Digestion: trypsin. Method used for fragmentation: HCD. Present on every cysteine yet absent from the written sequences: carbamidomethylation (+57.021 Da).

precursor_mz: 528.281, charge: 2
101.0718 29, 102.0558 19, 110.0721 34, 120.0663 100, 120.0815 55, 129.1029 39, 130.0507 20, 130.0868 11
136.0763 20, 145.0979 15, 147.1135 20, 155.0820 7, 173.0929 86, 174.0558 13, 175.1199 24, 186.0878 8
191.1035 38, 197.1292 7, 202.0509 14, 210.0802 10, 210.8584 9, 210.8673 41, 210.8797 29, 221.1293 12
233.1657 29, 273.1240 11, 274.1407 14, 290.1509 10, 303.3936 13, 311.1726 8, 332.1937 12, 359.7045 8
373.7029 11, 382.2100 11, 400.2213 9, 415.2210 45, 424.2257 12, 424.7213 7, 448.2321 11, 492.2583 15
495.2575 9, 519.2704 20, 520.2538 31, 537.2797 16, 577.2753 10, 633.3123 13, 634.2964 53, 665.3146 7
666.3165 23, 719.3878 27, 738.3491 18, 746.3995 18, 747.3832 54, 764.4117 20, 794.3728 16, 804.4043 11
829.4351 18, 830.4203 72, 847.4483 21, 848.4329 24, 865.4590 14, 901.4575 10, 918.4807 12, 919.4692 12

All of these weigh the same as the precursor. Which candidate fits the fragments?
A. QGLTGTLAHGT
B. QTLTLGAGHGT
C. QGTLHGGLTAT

Answer: C
The number of matched b and y ions is 3 for A, 1 for B and 7 for C.

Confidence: 99%
Peaks accounted for:
101.0718: a1+
102.0558: y1-H2O+
110.0721: H immonium
120.0663: y1+
173.0929: y2-H2O+
186.0878: b2+
191.1035: y2+
274.1407: y3-H2O+
373.7029: b8-H2O++
382.2100: b4-H2O+
400.2213: b4+
424.2257: b9-H2O++
424.7213: b9-NH3++
520.2538: b5-NH3+
537.2797: b5+
577.2753: b6-NH3+
633.3123: b7-H2O+
634.2964: b7-NH3+
746.3995: b8-H2O+
747.3832: b8-NH3+
764.4117: b8+
847.4483: b9-H2O+
848.4329: b9-NH3+
865.4590: b9+
918.4807: b10-H2O+
919.4692: b10-NH3+